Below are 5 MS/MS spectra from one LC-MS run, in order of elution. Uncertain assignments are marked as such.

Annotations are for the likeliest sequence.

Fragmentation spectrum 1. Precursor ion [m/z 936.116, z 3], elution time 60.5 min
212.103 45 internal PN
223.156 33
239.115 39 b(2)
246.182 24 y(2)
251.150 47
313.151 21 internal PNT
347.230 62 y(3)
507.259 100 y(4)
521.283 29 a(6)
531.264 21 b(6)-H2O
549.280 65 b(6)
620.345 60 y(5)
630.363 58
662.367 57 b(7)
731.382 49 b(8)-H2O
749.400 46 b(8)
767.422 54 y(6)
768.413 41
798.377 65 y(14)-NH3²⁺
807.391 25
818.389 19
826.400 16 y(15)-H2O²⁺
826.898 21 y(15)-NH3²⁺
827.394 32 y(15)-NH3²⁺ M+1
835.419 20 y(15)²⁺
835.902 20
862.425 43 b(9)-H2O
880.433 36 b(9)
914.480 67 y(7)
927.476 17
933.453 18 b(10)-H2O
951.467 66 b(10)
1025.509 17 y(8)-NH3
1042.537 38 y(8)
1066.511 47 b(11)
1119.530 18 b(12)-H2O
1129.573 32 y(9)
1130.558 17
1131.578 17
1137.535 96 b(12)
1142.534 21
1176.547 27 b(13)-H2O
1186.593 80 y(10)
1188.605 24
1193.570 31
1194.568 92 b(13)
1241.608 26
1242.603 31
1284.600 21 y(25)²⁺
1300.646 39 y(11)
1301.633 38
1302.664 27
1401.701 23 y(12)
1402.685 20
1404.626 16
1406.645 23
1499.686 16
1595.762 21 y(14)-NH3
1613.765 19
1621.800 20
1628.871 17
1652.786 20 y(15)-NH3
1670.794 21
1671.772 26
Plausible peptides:
* HTGPGVLSMAN(deam)AGPNTNGSQFFLC(cam)TVK, possible, 60%
* HTGPGVLSMANAGPNTN(deam)GSQFFLC(cam)TVK, unlikely, 35%
* HTGPGVLSMANAGPN(deam)TNGSQFFLC(cam)TVK, unlikely, 5%
Neutral mass: 2805.326 Da

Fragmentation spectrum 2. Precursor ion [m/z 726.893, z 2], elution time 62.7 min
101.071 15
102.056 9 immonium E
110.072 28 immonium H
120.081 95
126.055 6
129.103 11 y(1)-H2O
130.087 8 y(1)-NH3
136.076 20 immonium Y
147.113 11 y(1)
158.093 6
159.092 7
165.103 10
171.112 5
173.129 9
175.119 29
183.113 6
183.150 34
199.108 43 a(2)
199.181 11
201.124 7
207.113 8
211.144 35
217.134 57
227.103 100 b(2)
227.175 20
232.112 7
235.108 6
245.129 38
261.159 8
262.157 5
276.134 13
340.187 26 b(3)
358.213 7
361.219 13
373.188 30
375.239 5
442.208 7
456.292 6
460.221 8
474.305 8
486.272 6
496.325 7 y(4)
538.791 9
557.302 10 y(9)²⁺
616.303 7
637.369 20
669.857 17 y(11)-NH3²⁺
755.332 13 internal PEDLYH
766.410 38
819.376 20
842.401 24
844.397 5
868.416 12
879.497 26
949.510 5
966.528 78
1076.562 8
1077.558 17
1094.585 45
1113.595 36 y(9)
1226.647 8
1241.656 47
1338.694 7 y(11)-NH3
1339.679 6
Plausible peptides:
* PELPEDLYHLVK, unlikely, 25%
* other, likely, 75%
Neutral mass: 1451.771 Da

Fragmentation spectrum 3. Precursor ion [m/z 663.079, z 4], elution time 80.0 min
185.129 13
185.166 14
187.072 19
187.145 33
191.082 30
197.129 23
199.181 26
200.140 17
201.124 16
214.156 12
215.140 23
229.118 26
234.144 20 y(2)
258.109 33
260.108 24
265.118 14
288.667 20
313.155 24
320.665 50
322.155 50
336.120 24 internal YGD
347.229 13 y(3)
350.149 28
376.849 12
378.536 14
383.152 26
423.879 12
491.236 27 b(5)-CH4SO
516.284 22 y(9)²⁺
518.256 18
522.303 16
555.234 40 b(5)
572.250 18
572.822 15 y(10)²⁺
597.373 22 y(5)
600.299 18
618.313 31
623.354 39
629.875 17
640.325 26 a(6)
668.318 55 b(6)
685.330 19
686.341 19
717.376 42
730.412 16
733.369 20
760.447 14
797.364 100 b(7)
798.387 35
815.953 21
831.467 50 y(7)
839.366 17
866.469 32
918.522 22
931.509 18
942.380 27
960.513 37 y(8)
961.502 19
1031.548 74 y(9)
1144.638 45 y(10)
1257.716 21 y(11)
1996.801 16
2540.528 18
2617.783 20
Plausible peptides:
* M(ox)VHNGIEYGDMQLIAEAYHLLSK picked at isotope +1, probable, 95%
Bonds covered: 11 of 22; Neutral mass: 2648.287 Da (M+1 peak)

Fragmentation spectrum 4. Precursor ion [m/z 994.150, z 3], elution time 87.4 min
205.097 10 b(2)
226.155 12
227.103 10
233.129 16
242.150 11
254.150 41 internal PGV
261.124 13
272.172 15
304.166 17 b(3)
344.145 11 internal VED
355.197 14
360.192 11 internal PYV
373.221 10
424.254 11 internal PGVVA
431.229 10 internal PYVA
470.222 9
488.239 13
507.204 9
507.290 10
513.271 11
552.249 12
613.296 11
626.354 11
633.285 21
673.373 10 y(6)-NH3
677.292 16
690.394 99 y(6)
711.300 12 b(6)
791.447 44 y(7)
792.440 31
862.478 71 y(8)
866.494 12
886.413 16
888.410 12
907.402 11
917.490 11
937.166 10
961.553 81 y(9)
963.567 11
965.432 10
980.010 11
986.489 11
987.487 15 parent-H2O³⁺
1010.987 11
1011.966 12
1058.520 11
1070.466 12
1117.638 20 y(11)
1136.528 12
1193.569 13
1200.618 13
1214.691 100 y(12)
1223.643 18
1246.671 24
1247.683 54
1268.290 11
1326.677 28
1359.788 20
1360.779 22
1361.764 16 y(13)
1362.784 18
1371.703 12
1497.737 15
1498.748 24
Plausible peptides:
* GFVEDYPYVAMDTEFPGVVATPLGTFR picked at isotope +2, probable, 90%
Bonds covered: 10 of 26; Neutral mass: 2979.428 Da (M+2 peak)

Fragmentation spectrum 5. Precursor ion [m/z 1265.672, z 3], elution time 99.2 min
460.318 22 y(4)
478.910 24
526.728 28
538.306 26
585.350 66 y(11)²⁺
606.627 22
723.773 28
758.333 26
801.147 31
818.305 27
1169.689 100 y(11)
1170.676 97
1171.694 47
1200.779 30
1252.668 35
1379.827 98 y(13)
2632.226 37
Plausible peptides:
* LSNTLNTLLVDLGLDDDEGTNAEPIPVQNVTASILK picked at isotope +2, possible, 55%
* other, possible, 45%
Neutral mass: 3793.994 Da (M+2 peak)

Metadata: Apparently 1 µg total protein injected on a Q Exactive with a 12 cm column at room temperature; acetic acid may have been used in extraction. Protein cleavage by trypsin. Which fragmentation method? HCD.